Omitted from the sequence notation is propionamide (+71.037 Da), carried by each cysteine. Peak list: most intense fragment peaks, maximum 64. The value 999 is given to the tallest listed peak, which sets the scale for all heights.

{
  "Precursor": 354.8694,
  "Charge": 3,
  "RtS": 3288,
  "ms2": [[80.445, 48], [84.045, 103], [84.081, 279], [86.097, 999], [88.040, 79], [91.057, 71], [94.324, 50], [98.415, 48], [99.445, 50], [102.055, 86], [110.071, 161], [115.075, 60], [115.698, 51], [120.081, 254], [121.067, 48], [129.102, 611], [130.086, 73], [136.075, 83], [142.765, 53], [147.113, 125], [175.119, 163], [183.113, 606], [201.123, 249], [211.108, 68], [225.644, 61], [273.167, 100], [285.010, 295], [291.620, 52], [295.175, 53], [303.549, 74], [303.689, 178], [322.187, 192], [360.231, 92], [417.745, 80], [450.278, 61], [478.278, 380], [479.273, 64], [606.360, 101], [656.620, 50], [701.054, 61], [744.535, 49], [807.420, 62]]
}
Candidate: EVDIKGVFR
Estimated confidence: confident
Alternative assignments: nothing close
Molecular formula: C48H79N13O14
Mass error: -0.5 ppm
Matched intensity: 51%
Cleavages seen: 6 of 8
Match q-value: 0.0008
Source protein: Sorbitol dehydrogenase (SORD, Q58D31)
Location: 290-298
Neutral mass: 1061.586 Da
Peak identities:
| m/z | ion |
|---|---|
| 84.045 | E-H2O immonium |
| 84.081 | K-NH3 immonium |
| 86.097 | L/I immonium |
| 88.040 | D immonium |
| 102.055 | a1 |
| 120.081 | F immonium |
| 175.119 | y1 |
| 201.123 | a2 |
| 211.108 | b2-H2O |
| 295.175 | y5-NH3^2 |
| 303.689 | y5^2 |
| 322.187 | y2 |
| 360.231 | y6^2 |
| 417.745 | y7^2 |
| 478.278 | y4 |

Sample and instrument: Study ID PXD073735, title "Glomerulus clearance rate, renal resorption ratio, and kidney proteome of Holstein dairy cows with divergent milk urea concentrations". The sample comes from Bos taurus. Sample conditions: strain: German Holstein; material: kidney cortex and medulla; medium: total mixed ration, 15% crude protein. Protease: trypsin. Acquired on Q Exactive HF.